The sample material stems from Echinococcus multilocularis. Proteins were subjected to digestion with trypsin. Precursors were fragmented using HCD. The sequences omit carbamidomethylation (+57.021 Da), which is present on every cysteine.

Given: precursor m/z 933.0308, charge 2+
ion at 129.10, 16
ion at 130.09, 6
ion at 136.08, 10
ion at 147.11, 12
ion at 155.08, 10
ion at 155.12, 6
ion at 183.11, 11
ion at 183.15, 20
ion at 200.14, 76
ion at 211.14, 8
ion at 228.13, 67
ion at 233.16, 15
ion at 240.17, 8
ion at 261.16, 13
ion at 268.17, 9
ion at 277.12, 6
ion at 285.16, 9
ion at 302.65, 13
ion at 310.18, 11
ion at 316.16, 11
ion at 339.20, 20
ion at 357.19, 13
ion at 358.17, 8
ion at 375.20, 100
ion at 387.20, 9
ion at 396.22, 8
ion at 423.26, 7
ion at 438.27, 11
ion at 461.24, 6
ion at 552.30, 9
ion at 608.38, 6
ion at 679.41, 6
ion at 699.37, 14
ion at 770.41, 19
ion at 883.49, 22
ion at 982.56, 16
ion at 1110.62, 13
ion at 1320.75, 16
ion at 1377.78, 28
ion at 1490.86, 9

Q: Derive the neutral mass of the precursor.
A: Using (m/z − 1.00728) × 2, the mass is 1864.047 Da.

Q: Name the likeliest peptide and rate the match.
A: NLFLGPIQVLAFELYK - confident, 99%

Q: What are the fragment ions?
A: 375.20: b3 | 200.14: a2 | 228.13: b2 | 1377.78: y12 | 883.49: b8 | 183.15: int. PI-CO | 339.20: int. PIQ | 770.41: y6 | 129.10: y1-H2O | 1320.75: y11 | 233.16: int. LF-CO | 699.37: y5 | 357.19: b3-H2O | 261.16: int. LF | 1110.62: y9 | 147.11: y1 | 310.18: y2 | 438.27: int. PIQV | 155.08: int. GP | 136.08: Y immonium | 268.17: int. LGP | 1490.86: y13 | 552.30: y4 | 358.17: b3-NH3 | 396.22: int. GPIQ | 211.14: int. PI | 423.26: y3 | 461.24: int. LAFE | 277.12: int. FE | 130.09: y1-NH3

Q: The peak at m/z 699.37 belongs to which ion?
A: mz=699.37; ion=y5; description=the last 5 residues (FELYK), charge 1+